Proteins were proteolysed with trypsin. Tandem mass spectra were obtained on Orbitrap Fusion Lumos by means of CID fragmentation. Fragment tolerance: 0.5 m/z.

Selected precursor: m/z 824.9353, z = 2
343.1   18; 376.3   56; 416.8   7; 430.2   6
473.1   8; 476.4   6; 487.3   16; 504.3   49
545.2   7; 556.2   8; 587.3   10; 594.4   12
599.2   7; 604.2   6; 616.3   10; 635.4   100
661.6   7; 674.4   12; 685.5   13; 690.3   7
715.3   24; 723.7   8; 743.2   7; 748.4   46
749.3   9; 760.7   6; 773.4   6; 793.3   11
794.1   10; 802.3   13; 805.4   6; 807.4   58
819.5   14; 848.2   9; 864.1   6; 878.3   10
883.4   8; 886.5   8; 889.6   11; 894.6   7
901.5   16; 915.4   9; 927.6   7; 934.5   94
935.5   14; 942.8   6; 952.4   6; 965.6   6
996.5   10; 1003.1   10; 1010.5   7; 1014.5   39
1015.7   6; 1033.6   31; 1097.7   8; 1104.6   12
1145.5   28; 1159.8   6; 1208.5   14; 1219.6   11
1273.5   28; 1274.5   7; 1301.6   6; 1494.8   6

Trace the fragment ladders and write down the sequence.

With m/z 824.9353 and charge 2+, the precursor has a neutral mass of 1647.856 Da.

y series, reading in from the C-terminus, initial value water plus a proton (19.018):
y1 376.3: +357.3 = K(+229.16)
y2 504.3: +128.0 = Q
y3 635.4: +131.1 = M
y4 748.4: +113.0 = L/I
y5 819.5: +71.1 = A
y6 934.5: +115.0 = D
y7 1033.6: +99.1 = V
y8 1104.6: +71.0 = A
y9 1219.6: +115.0 = D
From the final y ion to the whole peptide (MH+): 429.3 = residues not identified by this step

b ions, from the N-terminus, starting at a proton (1.007):
b? 430.2: +429.2 = residues not identified by this step
b? 545.2: +115.0 = D
b? 616.3: +71.1 = A
b? 715.3: +99.0 = V
b? 901.5: +186.2 = maybe W, or A + D, or E + G, or S + V; order not shown
b? 1014.5: +113.0 = L/I
b? 1145.5: +131.0 = M
b? 1273.5: +128.0 = Q
From the final b ion to the full peptide (MH+, water subtracted): 357.4 = K(+229.16)

So far the sequence reads [gap 429.2]DAVDALMQK(+229.16), with masses in place of the unread parts. L = Leu or Ile.

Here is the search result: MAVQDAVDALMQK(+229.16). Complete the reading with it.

MAVQ accounts for the 429.2 gap (calc. 429.205).
Total: 1647.853 Da calculated, 1647.856 Da from the precursor.

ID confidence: secure, 99%
Marked peaks: 376.3 [y1] | 430.2 [b4] | 487.3 [y2-17] | 504.3 [y2] | 545.2 [b5] | 599.2 [b6-17] | 616.3 [b6] | 635.4 [y3] | 674.4 [y10^2] | 715.3 [b7] | 748.4 [y4] | 749.3 [y4 iso1] | 819.5 [y5] | 883.4 [b9-18] | 901.5 [b9] | 934.5 [y6] | 935.5 [y6 iso1] | 996.5 [b10-18] | 1014.5 [b10] | 1033.6 [y7] | 1104.6 [y8] | 1145.5 [b11] | 1219.6 [y9] | 1273.5 [b12] | 1274.5 [b12 iso1]